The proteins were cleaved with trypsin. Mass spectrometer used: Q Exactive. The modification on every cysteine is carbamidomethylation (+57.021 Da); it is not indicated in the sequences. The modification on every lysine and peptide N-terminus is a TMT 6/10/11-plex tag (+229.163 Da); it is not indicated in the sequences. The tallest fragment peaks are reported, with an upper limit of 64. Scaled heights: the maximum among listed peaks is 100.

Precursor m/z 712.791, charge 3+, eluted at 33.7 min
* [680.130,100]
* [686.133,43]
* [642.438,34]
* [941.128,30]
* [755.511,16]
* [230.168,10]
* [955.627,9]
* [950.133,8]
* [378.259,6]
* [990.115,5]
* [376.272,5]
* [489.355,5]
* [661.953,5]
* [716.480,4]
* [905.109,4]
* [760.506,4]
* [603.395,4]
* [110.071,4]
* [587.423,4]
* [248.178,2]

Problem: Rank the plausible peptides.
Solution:
1. KVS[Phospho]PIKINLK - secure

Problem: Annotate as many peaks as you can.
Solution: y1 376.272, y2 489.355, y3 603.395, y4 716.480, y7(2+) 642.438, b1 587.423, b3-98 755.511, b3-98(2+) 378.259, b6-98(2+) 661.953, precursor-98(3+) 680.130, whole tag 230.168